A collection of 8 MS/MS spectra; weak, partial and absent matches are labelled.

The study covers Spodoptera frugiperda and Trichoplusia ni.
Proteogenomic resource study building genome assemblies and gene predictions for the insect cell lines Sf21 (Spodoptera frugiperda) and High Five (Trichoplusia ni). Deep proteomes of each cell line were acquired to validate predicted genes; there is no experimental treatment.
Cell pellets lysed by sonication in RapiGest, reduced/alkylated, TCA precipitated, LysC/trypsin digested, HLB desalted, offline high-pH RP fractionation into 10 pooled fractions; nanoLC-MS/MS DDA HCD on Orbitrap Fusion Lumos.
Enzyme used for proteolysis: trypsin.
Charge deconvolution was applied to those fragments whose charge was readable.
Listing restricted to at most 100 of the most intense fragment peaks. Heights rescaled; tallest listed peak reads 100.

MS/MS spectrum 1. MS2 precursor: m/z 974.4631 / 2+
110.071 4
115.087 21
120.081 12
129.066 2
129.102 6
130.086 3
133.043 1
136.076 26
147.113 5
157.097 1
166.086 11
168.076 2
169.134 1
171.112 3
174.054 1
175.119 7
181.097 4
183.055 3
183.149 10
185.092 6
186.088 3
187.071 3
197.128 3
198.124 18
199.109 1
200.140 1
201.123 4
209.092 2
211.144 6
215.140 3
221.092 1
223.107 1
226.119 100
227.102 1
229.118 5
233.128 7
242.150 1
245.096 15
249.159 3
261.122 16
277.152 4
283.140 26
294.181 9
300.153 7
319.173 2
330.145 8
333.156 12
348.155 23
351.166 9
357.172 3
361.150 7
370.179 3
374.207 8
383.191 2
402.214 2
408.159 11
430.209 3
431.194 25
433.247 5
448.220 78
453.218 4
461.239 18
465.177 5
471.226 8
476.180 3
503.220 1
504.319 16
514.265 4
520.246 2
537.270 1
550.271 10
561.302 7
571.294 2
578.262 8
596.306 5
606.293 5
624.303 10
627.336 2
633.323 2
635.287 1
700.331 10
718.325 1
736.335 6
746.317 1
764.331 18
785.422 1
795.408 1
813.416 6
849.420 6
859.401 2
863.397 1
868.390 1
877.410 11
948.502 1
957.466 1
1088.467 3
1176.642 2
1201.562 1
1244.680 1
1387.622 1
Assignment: SPYLYPM[Oxidation]YGLGELPQGF
Chance of being right: 99%
Chemical formula: C93H130N18O26S
Intensity explained: 45%
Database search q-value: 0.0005
Specificity: one end was not made by the enzyme
Fragment matches:
m/z 166.086: y1+
m/z 223.107: y2+
m/z 351.166: y3+
m/z 448.220: y4+
m/z 561.302: y5+
m/z 185.092: b2+
m/z 348.155: b3+
m/z 461.239: b4+
m/z 624.303: b5+
m/z 868.390: b7+
m/z 1088.467: b9+
m/z 1201.562: b10+
m/z 1387.622: b12+
m/z 333.156: y3-H2O+
m/z 430.209: y4-H2O+
m/z 431.194: y4-NH3+
m/z 330.145: b3-H2O+
m/z 606.293: b5-H2O+
m/z 157.097: a2+
m/z 433.247: a4+
m/z 596.306: a5+
m/z 283.140: internal PQG
m/z 300.153: internal LGE
m/z 374.207: internal PYL
m/z 408.159: internal YPM[Oxidation]
m/z 465.177: internal PM[Oxidation]YG
m/z 537.270: internal PYLY
m/z 578.262: internal PM[Oxidation]YGL
m/z 635.287: internal PM[Oxidation]YGLG
m/z 120.081: immonium F
m/z 136.076: immonium Y

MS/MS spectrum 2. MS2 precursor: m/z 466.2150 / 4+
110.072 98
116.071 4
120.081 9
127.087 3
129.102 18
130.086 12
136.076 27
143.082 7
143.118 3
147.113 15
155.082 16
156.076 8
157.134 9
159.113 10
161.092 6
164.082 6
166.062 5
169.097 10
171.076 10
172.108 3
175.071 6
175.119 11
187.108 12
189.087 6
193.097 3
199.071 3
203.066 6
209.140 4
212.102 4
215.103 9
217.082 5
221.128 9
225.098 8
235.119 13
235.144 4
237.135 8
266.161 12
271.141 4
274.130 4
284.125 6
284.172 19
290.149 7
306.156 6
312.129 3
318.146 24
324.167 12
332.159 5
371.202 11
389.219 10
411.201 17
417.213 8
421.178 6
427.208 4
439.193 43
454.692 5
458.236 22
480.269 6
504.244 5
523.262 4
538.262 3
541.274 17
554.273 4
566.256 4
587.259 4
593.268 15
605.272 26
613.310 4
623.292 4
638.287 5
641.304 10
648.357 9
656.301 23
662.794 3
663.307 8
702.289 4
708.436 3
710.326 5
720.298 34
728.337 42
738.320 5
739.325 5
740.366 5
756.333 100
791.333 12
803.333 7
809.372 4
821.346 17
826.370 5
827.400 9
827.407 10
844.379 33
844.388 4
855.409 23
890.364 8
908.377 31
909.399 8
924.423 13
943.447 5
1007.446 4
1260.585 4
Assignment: VN[Deamidated]SVHPGYVSTDM[Oxidation]SSHK
Chance of being right: 98%
Chemical formula: C78H120N22O29S
Intensity explained: 50%
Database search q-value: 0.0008
Fragment matches:
m/z 147.113: y1+
m/z 284.172: y2+
m/z 371.202: y3+
m/z 458.236: y4+
m/z 605.272: y5+
m/z 720.298: y6+
m/z 821.346: y7+
m/z 908.377: y8+
m/z 454.692: y8++
m/z 1007.446: y9+
m/z 662.794: y12++
m/z 215.103: b2+
m/z 538.262: b5+
m/z 129.102: y1-H2O+
m/z 130.086: y1-NH3+
m/z 266.161: y2-H2O+
m/z 541.274: y5-CH4SO+
m/z 587.259: y5-H2O+
m/z 656.301: y6-CH4SO+
m/z 702.289: y6-H2O+
m/z 803.333: y7-H2O+
m/z 844.379: y8-CH4SO+
m/z 890.364: y8-H2O+
m/z 943.447: y9-CH4SO+
m/z 1260.585: y12-CH4SO+
m/z 284.125: b3-H2O+
m/z 187.108: a2+
m/z 306.156: internal SVH-H2O
m/z 312.129: internal SSH
m/z 318.146: internal PGY
m/z 324.167: internal SVH
m/z 417.213: internal PGYV
m/z 439.193: internal N[Deamidated]SVH
m/z 504.244: internal PGYVS
m/z 110.072: immonium H
m/z 136.076: immonium Y

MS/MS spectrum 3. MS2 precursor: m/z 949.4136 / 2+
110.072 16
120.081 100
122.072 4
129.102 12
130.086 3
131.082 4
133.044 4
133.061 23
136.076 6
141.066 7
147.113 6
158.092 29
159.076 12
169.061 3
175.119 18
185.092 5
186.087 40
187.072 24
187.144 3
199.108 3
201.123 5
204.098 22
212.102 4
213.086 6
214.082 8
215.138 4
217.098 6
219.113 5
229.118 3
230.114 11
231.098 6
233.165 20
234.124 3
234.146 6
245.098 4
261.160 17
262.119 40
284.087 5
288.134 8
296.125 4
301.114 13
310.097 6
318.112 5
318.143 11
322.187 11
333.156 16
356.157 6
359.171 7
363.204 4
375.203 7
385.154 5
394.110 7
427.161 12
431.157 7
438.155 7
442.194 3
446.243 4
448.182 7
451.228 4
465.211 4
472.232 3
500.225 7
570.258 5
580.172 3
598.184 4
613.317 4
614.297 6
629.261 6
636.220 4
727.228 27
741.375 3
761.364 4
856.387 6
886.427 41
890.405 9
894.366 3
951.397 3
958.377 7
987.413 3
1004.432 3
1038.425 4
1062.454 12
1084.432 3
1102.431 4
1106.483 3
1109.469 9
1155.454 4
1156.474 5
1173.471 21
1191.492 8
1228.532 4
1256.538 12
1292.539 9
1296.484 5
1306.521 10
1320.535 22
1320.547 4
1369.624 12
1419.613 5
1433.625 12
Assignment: GEMM[Oxidation]DLQHGSAFLFNAN
Chance of being right: 95%
Chemical formula: C81H120N22O27S2
Intensity explained: 46%
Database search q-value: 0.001
Source protein: L-lactate dehydrogenase (LOC118272480, A0A9R0EMB6)
Specificity: one end was not made by the enzyme
Fragment matches:
m/z 133.061: y1+
m/z 204.098: y2+
m/z 318.143: y3+
m/z 465.211: y4+
m/z 856.387: y15++
m/z 187.072: b2+
m/z 318.112: b3+
m/z 580.172: b5+
m/z 958.377: b8+
m/z 1102.431: b10+
m/z 1173.471: b11+
m/z 1320.535: b12+
m/z 1433.625: b13+
m/z 186.087: y2-H2O+
m/z 301.114: y3-NH3+
m/z 448.182: y4-NH3+
m/z 169.061: b2-H2O+
m/z 629.261: b6-CH4SO+
m/z 951.397: b9-CH4SO+
m/z 1109.469: b11-CH4SO+
m/z 1155.454: b11-H2O+
m/z 1256.538: b12-CH4SO+
m/z 1369.624: b13-CH4SO+
m/z 159.076: a2+
m/z 1292.539: a12+
m/z 333.156: internal FNA
m/z 375.203: internal LFN
m/z 394.110: internal MM[Oxidation]D
m/z 446.243: internal LFNA
m/z 110.072: immonium H
m/z 120.081: immonium F

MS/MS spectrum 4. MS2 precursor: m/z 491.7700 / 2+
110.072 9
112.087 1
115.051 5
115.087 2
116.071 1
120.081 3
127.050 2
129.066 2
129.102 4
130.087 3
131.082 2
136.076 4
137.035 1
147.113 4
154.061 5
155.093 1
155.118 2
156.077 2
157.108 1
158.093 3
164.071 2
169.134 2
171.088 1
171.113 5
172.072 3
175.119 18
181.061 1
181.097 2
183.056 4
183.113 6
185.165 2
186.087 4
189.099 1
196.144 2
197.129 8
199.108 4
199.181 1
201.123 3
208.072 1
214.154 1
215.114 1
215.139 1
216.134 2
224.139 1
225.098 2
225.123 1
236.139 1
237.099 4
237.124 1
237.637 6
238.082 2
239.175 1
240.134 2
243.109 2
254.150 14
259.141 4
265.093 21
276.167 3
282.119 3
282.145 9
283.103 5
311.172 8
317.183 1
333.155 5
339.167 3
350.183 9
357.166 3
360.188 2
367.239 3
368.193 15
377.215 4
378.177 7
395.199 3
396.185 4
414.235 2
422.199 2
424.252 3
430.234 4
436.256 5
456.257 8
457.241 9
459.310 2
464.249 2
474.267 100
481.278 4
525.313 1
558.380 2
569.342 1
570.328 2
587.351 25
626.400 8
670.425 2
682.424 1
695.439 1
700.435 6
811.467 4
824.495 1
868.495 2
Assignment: GGGQ[Ammonia-loss]IIPTTR
Chance of being right: 90%
Chemical formula: C42H71N13O14
Intensity explained: 61%
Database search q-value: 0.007
Fragment matches:
m/z 175.119: y1+
m/z 276.167: y2+
m/z 377.215: y3+
m/z 474.267: y4+
m/z 587.351: y5+
m/z 700.435: y6+
m/z 811.467: y7+
m/z 868.495: y8+
m/z 115.051: b2+
m/z 172.072: b3+
m/z 283.103: b4+
m/z 396.185: b5+
m/z 157.108: y1-H2O+
m/z 158.093: y1-NH3+
m/z 259.141: y2-NH3+
m/z 360.188: y3-NH3+
m/z 456.257: y4-H2O+
m/z 457.241: y4-NH3+
m/z 569.342: y5-H2O+
m/z 570.328: y5-NH3+
m/z 682.424: y6-H2O+
m/z 154.061: b3-H2O+
m/z 265.093: b4-H2O+
m/z 378.177: b5-H2O+
m/z 368.193: a5+
m/z 171.113: internal PT-CO
m/z 181.097: internal PT-H2O
m/z 197.129: internal Q[Ammonia-loss]I-CO
m/z 199.108: internal PT
m/z 225.123: internal Q[Ammonia-loss]I
m/z 282.145: internal GQ[Ammonia-loss]I
m/z 339.167: internal GGQ[Ammonia-loss]I
m/z 112.087: immonium R-NH3

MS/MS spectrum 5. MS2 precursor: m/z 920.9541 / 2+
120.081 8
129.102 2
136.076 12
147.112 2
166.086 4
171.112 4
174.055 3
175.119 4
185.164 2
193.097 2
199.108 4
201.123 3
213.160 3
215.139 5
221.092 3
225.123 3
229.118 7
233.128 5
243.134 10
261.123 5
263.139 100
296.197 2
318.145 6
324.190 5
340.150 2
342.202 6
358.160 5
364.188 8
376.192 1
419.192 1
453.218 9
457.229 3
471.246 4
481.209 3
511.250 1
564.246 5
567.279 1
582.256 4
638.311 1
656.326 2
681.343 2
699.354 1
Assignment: ELVELDLGGAPYGYTPF
Chance of being right: 90%
Chemical formula: C87H125N17O27
Intensity explained: 87%
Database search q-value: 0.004
Specificity: one end was not made by the enzyme
Fragment matches:
m/z 166.086: y1+
m/z 263.139: y2+
m/z 364.188: y3+
m/z 243.134: b2+
m/z 342.202: b3+
m/z 471.246: b4+
m/z 699.354: b6+
m/z 225.123: b2-H2O+
m/z 324.190: b3-H2O+
m/z 681.343: b6-H2O+
m/z 215.139: a2+
m/z 171.112: internal LG
m/z 185.164: internal LV-CO
m/z 193.097: internal YG-CO
m/z 199.108: internal TP
m/z 201.123: internal VE-CO
m/z 213.160: internal LV
m/z 221.092: internal YG
m/z 229.118: internal VE
m/z 233.128: internal PY-CO
m/z 261.123: internal PY
m/z 318.145: internal PYG
m/z 340.150: internal ELD-H2O
m/z 358.160: internal ELD
m/z 419.192: internal GYTP
m/z 457.229: internal VELD
m/z 481.209: internal PYGY
m/z 582.256: internal PYGYT
m/z 120.081: immonium F
m/z 136.076: immonium Y

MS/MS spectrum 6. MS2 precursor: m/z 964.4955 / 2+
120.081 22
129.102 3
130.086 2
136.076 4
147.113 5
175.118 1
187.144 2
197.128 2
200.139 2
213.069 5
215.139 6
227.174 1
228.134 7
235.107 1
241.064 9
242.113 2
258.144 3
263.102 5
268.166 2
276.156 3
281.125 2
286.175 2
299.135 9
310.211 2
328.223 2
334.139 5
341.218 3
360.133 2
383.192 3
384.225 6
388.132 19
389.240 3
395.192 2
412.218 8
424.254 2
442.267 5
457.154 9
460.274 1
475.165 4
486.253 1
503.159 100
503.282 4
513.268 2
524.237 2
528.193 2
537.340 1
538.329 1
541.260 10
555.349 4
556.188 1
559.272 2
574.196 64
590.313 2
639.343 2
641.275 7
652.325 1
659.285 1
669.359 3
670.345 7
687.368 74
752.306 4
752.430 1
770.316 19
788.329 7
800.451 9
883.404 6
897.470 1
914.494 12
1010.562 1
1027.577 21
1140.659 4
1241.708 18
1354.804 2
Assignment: C[Pyro-carbamidomethyl]PFDAITIINIPSNLEK
Chance of being right: 75%
Other possibilities: another sequence or form (25%)
Fragment matches:
m/z 147.113: y1+
m/z 276.156: y2+
m/z 389.240: y3+
m/z 503.282: y4+
m/z 590.313: y5+
m/z 687.368: y6+
m/z 800.451: y7+
m/z 914.494: y8+
m/z 1027.577: y9+
m/z 1140.659: y10+
m/z 1241.708: y11+
m/z 1354.804: y12+
m/z 241.064: b2+
m/z 388.132: b3+
m/z 503.159: b4+
m/z 574.196: b5+
m/z 788.329: b7+
m/z 129.102: y1-H2O+
m/z 130.086: y1-NH3+
m/z 258.144: y2-H2O+
m/z 486.253: y4-NH3+
m/z 669.359: y6-H2O+
m/z 670.345: y6-NH3+
m/z 897.470: y8-NH3+
m/z 556.188: b5-H2O+
m/z 770.316: b7-H2O+
m/z 883.404: b8-H2O+
m/z 213.069: a2+
m/z 475.165: a4+
m/z 187.144: internal IT-CO
m/z 197.128: internal IT-H2O
m/z 200.139: internal IN-CO
m/z 215.139: internal IT
m/z 227.174: internal II
m/z 228.134: internal IN
m/z 235.107: internal FD-CO
m/z 263.102: internal FD
m/z 268.166: internal AIT-H2O
m/z 281.125: internal PSN-H2O
m/z 286.175: internal AIT
m/z 299.135: internal PSN
m/z 310.211: internal ITI-H2O
m/z 328.223: internal ITI
m/z 334.139: internal FDA
m/z 341.218: internal IIN
m/z 412.218: internal NIPS
m/z 442.267: internal TIIN
m/z 541.260: internal PSNLE
m/z 120.081: immonium F

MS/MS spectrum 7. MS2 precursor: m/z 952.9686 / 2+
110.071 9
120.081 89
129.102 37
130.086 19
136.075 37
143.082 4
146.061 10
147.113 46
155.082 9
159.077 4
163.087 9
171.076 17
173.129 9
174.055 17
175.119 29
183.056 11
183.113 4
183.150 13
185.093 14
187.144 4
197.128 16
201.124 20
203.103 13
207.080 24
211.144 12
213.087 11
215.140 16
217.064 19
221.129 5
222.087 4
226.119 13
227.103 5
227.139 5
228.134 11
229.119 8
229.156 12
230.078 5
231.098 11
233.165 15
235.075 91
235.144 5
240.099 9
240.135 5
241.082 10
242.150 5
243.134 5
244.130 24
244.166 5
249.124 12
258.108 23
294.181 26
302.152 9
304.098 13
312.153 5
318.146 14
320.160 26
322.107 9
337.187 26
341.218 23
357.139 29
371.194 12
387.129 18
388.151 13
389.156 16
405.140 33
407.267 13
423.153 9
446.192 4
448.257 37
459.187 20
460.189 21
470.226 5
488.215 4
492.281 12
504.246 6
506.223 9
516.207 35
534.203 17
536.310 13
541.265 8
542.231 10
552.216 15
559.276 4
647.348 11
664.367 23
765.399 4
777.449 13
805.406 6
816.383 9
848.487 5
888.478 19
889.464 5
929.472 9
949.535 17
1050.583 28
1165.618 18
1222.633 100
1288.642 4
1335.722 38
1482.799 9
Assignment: M[Oxidation]SSTFIGN[Deamidated]TTAIQELFK
Chance of being right: 99%
Chemical formula: C84H133N19O29S
Intensity explained: 51%
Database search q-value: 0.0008
Fragment matches:
m/z 147.113: y1+
m/z 294.181: y2+
m/z 407.267: y3+
m/z 536.310: y4+
m/z 664.367: y5+
m/z 777.449: y6+
m/z 848.487: y7+
m/z 949.535: y8+
m/z 1050.583: y9+
m/z 1165.618: y10+
m/z 1222.633: y11+
m/z 1335.722: y12+
m/z 235.075: b2+
m/z 322.107: b3+
m/z 423.153: b4+
m/z 129.102: y1-H2O+
m/z 130.086: y1-NH3+
m/z 171.076: b2-CH4SO+
m/z 217.064: b2-H2O+
m/z 258.108: b3-CH4SO+
m/z 304.098: b3-H2O+
m/z 405.140: b4-H2O+
m/z 506.223: b5-CH4SO+
m/z 552.216: b5-H2O+
m/z 207.080: a2+
m/z 185.093: internal TT-H2O
m/z 203.103: internal TT
m/z 215.140: internal EL-CO
m/z 221.129: internal TF-CO
m/z 242.150: internal IQ
m/z 243.134: internal EL
m/z 249.124: internal TF
m/z 371.194: internal IQE
m/z 120.081: immonium F

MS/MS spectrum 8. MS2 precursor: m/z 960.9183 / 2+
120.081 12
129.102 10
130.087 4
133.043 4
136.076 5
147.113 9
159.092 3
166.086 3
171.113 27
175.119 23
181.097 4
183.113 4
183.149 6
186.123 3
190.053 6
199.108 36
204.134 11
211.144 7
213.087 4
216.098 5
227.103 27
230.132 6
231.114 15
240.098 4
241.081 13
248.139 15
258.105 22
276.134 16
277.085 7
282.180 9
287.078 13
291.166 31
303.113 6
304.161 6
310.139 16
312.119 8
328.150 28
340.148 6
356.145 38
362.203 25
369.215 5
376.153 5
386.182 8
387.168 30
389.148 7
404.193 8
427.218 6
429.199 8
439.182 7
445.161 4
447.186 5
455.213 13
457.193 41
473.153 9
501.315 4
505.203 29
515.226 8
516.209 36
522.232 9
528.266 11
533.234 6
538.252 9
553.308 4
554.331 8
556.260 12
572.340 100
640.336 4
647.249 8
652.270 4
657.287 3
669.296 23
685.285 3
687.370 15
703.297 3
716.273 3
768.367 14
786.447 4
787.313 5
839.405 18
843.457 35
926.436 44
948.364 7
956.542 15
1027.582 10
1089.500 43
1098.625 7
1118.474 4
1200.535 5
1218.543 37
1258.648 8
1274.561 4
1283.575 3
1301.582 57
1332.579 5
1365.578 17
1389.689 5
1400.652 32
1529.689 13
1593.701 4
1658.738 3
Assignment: TPEEVM[Oxidation]EYSAVFW[Dioxidation]ER
Chance of being right: 90%
Chemical formula: C85H121N19O30S
Intensity explained: 49%
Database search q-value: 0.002
Fragment matches:
m/z 175.119: y1+
m/z 304.161: y2+
m/z 522.232: y3+
m/z 669.296: y4+
m/z 768.367: y5+
m/z 839.405: y6+
m/z 926.436: y7+
m/z 1089.500: y8+
m/z 1218.543: y9+
m/z 1365.578: y10+
m/z 1593.701: y12+
m/z 199.108: b2+
m/z 328.150: b3+
m/z 457.193: b4+
m/z 556.260: b5+
m/z 703.297: b6+
m/z 505.203: y3-NH3+
m/z 652.270: y4-NH3+
m/z 455.213: y7-NH3++
m/z 1200.535: y9-H2O+
m/z 1301.582: y10-CH4SO+
m/z 1400.652: y11-CH4SO+
m/z 1529.689: y12-CH4SO+
m/z 1658.738: y13-CH4SO+
m/z 181.097: b2-H2O+
m/z 310.139: b3-H2O+
m/z 439.182: b4-H2O+
m/z 538.252: b5-H2O+
m/z 685.285: b6-H2O+
m/z 171.113: a2+
m/z 429.199: a4+
m/z 528.266: a5+
m/z 356.145: internal PEE
m/z 376.153: internal EVM[Oxidation]
m/z 120.081: immonium F
m/z 136.076: immonium Y
m/z 159.092: immonium W